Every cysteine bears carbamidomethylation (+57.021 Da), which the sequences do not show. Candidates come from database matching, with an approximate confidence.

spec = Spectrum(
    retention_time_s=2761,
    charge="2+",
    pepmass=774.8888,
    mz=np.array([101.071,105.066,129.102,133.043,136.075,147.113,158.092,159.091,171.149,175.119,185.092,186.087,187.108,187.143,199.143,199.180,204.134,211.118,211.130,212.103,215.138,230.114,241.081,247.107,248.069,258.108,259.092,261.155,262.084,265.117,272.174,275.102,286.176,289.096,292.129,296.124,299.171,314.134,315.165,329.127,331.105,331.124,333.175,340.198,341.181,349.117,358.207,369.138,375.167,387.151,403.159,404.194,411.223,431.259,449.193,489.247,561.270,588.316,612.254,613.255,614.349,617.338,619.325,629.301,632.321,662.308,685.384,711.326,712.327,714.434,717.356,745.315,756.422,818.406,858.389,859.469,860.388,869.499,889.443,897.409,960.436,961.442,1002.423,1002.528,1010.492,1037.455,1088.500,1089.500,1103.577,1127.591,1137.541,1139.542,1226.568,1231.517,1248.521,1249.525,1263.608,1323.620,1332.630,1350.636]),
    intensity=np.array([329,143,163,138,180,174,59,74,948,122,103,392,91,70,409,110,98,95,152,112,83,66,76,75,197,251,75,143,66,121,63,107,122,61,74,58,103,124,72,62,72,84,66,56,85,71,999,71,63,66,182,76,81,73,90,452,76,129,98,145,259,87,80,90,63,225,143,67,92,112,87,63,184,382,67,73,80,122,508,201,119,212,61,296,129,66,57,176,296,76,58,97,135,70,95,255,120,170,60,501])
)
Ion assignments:
m/z 129.102: y1-H2O
m/z 133.043: imm(C(cam))
m/z 147.113: y1
m/z 171.149: a2
m/z 199.143: b2
m/z 261.155: y2
m/z 286.176: b3
m/z 331.105: internal SCT-H2O
m/z 340.198: y3-H2O
m/z 341.181: y3-NH3
m/z 349.117: internal SCT
m/z 358.207: y3
m/z 375.167: internal CTL
m/z 489.247: y4
m/z 588.316: y5
m/z 717.356: y6
m/z 818.406: y7
m/z 889.443: y8
m/z 1002.528: y9
m/z 1103.577: y10
m/z 1263.608: y11
m/z 1332.630: y12-H2O
m/z 1350.636: y12
Possible sequences:
  VVSCTLATEVMPNK, probability 99%
Modifications: only the fixed ones; Chemical formula: C65H113N17O22S2; Calculated monoisotopic mass: 1547.7688 Da; Intensity explained: 42%; Source protein: Poly(U)-binding-splicing factor PUF60-like isoform X1 (LOC116308966, A0A6P8JGD9); Observed mass: 1547.763 Da; Order not fixed by the main ion series: none

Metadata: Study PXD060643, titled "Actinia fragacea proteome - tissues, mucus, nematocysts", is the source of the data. The sample derives from Actinia fragacea. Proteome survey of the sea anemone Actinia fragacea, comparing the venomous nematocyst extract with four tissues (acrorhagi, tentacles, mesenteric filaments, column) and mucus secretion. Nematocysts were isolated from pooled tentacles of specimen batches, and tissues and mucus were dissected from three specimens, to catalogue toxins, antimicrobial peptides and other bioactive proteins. Experimental condition: material: nematocysts; extract: SDT buffer protein extract, trypsin digest. The proteins had been digested by trypsin. Instrument: Q Exactive HF.